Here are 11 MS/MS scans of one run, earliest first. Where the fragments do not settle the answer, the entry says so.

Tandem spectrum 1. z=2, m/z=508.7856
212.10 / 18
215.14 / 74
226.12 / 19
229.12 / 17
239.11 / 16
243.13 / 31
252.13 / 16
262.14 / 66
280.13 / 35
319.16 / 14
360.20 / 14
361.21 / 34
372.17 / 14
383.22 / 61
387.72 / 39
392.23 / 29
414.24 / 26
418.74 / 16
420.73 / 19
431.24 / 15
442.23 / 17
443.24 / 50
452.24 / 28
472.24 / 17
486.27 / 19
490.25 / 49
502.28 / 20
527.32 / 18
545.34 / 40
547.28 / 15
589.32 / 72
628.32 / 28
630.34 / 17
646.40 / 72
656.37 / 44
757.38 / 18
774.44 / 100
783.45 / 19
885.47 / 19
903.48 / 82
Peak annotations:
ion	m/z
y2 +DK	262.14
y3 +V	361.21
y4 +E	490.25
y5 +V	589.32
y6 +K[Carbamidomethyl]	774.44
y6^2+	387.72
y7 +E	903.48
y7^2+	452.24
b2 +IE	243.13
b4 +K[Carbamidomethyl]V	527.32
b5 +E	656.37
y4-H2O	472.24
y7-H2O	885.47
y7-H2O^2+	443.24
a2	215.14
internal-VE	229.12
internal-EK[Carbamidomethyl]V	414.24
Assignment: IEK[Carbamidomethyl]VEVDK (confidence 0.75)
Precursor neutral mass: 1015.557 Da

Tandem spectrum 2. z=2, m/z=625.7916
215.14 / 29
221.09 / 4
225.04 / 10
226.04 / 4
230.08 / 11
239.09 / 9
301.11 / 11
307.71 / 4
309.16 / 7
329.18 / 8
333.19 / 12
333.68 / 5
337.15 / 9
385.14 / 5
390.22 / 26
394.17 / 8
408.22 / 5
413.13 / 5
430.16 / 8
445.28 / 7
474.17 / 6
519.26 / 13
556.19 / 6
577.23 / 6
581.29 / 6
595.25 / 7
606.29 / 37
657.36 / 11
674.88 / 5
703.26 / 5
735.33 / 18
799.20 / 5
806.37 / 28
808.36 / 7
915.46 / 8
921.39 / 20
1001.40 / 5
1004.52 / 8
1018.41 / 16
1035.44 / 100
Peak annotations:
ion	m/z
y2 +WK	333.19
y3 +G	390.22
y4 +E	519.26
y5 +S	606.29
y6 +E	735.33
y7 +A	806.37
y8 +D	921.39
y9 +N	1035.44
b2 +TI	215.14
b3 +N	329.18
y9-NH3	1018.41
internal-ND	230.08
internal-NDA	301.11
internal-NDAE	430.16
Assignment: TINDAESEGWK picked at isotope +1 (confidence 0.99)
Precursor neutral mass: 1249.569 Da (M+1 peak)

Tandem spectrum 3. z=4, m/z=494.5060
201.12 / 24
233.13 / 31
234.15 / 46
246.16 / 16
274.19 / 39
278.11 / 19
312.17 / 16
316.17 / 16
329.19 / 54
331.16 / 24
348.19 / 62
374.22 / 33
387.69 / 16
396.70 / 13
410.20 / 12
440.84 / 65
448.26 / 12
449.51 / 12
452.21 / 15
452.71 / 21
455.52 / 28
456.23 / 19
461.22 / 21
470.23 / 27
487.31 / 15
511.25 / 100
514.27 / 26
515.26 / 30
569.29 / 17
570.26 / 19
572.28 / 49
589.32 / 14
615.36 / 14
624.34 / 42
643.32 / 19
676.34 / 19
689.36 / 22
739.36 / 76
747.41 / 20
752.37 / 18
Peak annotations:
ion	m/z
y2 +SK	234.15
y3 +N	348.19
y4 +Y	511.25
y5 +L	624.34
y6 +D	739.36
b5	589.32
b6 +Y	752.37
b9^2+ +KQE	569.29
b11^2+ +VD	676.34
y3-NH3	331.16
b5-NH3	572.28
internal-YN	278.11
Assignment: [Carbamidomethyl]-GQFKAYKQEVDLYNSK (confidence 0.35); GQFK[Carbamidomethyl]AYKQEVDLYNSK (confidence 0.30)
Precursor neutral mass: 1973.995 Da

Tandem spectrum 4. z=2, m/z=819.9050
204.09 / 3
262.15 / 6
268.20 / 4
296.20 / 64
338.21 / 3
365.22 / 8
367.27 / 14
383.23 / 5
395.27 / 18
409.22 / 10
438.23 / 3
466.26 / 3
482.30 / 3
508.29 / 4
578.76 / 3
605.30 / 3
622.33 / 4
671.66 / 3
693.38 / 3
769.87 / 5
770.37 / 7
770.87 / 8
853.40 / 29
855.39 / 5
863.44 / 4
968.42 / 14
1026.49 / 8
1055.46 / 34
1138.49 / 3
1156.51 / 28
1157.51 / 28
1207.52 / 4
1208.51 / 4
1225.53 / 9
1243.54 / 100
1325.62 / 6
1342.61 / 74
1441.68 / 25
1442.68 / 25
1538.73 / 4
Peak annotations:
ion	m/z
y2 +SR	262.15
y3 +F	409.22
y4 +V	508.29
y5 +N	622.33
y7 +C[Carbamidomethyl]A	853.40
y8 +D	968.42
y9 +S	1055.46
y10 +T	1156.51
y10^2+	578.76
y11 +S	1243.54
y12 +V	1342.61
y13 +V	1441.68
y14 +P	1538.73
y14^2+	769.87
b3 +VPV	296.20
b4 +V	395.27
b5 +S	482.30
y10-H2O	1138.49
y11-H2O	1225.53
a3	268.20
a4	367.27
internal-PVVS	383.23
y14^2+ 13C	770.37
y10 13C	1157.51
y13 13C	1442.68
Assignment: VPVVSTSDC[Carbamidomethyl]ANVFSR picked at isotope +1 (confidence 0.99)
Precursor neutral mass: 1637.795 Da (M+1 peak)

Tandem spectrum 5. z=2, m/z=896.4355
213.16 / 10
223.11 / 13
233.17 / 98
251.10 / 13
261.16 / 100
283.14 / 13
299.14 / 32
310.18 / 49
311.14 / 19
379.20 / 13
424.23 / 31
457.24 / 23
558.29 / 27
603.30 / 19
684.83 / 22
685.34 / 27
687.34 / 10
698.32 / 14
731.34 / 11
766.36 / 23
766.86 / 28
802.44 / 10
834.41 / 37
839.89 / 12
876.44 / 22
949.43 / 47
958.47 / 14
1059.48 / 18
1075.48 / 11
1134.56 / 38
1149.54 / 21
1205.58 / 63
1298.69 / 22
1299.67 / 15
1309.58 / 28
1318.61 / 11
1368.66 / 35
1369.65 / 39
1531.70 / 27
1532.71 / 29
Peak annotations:
ion	m/z
y2 +YK	310.18
y3 +F	457.24
y4 +T	558.29
y5 +E	687.34
y6 +F	834.41
y7 +D	949.43
y8 +K[Carbamidomethyl]	1134.56
y9 +A	1205.58
y9^2+	603.30
y10 +Y	1368.66
y10^2+	684.83
y11 +Y	1531.70
y11^2+	766.36
y12^2+ +F	839.89
b2 +LF	261.16
b3 +Y	424.23
b7	958.47
b10-NH3	1318.61
a2	233.17
internal-FY-CO	283.14
internal-FY	311.14
y10^2+ 13C	685.34
y11^2+ 13C	766.86
y10 13C	1369.65
y11 13C	1532.71
Assignment: LFYYAK[Carbamidomethyl]DFETFYK (confidence 0.75)
Precursor neutral mass: 1790.856 Da

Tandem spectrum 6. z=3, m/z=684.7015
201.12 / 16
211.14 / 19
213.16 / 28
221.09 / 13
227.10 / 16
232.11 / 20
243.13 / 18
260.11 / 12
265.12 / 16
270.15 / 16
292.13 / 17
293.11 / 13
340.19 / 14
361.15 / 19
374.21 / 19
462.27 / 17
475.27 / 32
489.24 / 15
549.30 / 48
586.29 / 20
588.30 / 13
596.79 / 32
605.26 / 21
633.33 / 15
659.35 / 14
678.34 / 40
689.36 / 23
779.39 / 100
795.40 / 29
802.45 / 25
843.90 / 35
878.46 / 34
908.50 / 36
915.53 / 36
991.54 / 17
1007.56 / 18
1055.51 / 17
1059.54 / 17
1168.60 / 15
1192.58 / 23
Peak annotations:
ion	m/z
y4	462.27
y5 +S	549.30
y6 +E	678.34
y7 +T	779.39
y8 +V	878.46
y9 +L	991.54
b2 +YG	221.09
b3 +A	292.13
b6 +LEV	633.33
b10	1059.54
internal-PEL	340.19
Assignment: YGALEVISPELVTESSTVR picked at isotope +2 (confidence 0.99)
Precursor neutral mass: 2051.083 Da (M+2 peak)

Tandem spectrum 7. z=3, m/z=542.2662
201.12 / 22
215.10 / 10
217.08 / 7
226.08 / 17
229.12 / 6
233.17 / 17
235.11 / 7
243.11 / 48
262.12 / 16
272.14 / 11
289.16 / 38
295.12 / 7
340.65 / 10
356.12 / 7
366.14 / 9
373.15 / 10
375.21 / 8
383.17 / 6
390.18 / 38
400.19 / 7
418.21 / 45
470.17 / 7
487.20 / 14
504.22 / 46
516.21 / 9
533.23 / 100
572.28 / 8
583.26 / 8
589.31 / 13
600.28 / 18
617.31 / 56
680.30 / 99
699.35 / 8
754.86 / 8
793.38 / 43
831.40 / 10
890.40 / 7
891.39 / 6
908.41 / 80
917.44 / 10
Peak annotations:
ion	m/z
y2 +NR	289.16
y3 +E	418.21
y4 +D	533.23
y5 +F	680.30
y5^2+	340.65
y6 +L	793.38
y7 +D	908.41
b2 +NQ	243.11
b3 +F	390.18
b4 +N	504.22
b5 +I	617.31
b7 +VD	831.40
y2-NH3	272.14
y3-H2O	400.19
y4-NH3	516.21
y7-H2O	890.40
y7-NH3	891.39
b2-NH3	226.08
b3-NH3	373.15
b4-NH3	487.20
b5-NH3	600.28
b6-NH3	699.35
a5	589.31
internal-DL-CO	201.12
internal-VD	215.10
internal-DL	229.12
internal-FN	262.12
internal-FNI	375.21
Assignment: NQFNIVDLFDENR picked at isotope +1 (confidence 0.99)
Precursor neutral mass: 1623.777 Da (M+1 peak)

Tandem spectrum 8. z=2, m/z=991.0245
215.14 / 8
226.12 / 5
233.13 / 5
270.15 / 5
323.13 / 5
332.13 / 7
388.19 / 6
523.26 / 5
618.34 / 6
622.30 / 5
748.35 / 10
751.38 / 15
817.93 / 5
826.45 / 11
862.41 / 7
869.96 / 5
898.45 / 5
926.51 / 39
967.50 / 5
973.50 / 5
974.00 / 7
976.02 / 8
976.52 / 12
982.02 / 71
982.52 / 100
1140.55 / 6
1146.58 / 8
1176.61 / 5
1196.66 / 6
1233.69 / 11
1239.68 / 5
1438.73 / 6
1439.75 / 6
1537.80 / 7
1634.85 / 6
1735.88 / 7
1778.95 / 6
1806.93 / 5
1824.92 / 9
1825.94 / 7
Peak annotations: none
Assignment: no confident match
Precursor neutral mass: 1980.034 Da

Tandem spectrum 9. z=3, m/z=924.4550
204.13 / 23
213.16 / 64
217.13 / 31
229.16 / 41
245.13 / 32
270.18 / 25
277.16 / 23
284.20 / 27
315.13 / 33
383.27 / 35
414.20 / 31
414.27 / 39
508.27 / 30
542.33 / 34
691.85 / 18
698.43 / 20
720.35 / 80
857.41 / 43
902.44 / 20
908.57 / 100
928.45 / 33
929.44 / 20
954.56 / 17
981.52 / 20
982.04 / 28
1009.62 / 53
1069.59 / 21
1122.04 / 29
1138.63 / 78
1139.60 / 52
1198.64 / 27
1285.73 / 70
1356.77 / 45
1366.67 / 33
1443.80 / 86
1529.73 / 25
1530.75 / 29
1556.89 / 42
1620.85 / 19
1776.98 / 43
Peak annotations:
ion	m/z
y3 +WFR	508.27
y5 +PD	720.35
y6 +H	857.41
y7 +A	928.45
y12	1366.67
y13 +Y	1529.73
b4	414.20
b20-H2O^2+	1122.04
internal-GEQ	315.13
Assignment: VGEQIYLYC[Carbamidomethyl]IYGGNPLAHPDWFR picked at isotope +3 (confidence 0.90)
Precursor neutral mass: 2770.343 Da (M+3 peak)

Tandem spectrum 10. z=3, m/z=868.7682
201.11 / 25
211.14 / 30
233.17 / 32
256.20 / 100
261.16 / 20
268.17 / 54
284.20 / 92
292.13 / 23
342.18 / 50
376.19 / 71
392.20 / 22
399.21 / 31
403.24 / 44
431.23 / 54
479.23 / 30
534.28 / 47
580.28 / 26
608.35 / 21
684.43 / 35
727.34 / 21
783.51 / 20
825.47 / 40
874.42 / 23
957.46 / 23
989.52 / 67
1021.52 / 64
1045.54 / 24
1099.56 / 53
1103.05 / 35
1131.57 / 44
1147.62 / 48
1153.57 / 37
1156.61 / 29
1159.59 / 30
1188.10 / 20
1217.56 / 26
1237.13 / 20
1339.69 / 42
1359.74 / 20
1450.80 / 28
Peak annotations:
ion	m/z
y3 +NMK	392.20
y4 +S	479.23
y5 +T	580.28
y6 +F	727.34
y7 +F	874.42
y10 +PVM[Oxidation]	1217.56
y17^2+	1021.52
y18^2+ +Y	1103.05
y19^2+ +G	1131.57
y20^2+ +L	1188.10
b3 +MPL	342.18
b4 +G	399.21
y10-CH4SO	1153.57
y17-CH4SO^2+	989.52
y19-CH4SO^2+	1099.56
a2	201.11
internal-PLG	268.17
internal-PLGY	431.23
Assignment: MPLGYPFDRPIVPVM[Oxidation]FFTSNMK picked at isotope +1 (confidence 0.90)
Precursor neutral mass: 2603.283 Da (M+1 peak)

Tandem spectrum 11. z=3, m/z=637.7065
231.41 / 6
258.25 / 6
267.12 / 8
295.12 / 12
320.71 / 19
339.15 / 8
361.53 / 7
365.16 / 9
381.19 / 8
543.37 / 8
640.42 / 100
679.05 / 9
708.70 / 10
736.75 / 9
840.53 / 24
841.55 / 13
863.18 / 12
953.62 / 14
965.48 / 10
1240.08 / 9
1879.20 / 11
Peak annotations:
ion	m/z
y5	543.37
y6 +P	640.42
y6^2+	320.71
y8 +SI	840.53
y9 +L	953.62
Assignment: SVN[Deamidated]GVISDALLSIPAIIAR picked at isotope +1 (confidence 0.60)
Precursor neutral mass: 1910.098 Da (M+1 peak)

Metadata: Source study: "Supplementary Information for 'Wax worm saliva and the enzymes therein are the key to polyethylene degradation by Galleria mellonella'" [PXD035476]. This one is from Galleria mellonella. Experimental condition: material: saliva; time: larva; medium: beeswax. Proteolysis: trypsin. MS instrument: Q Exactive HF.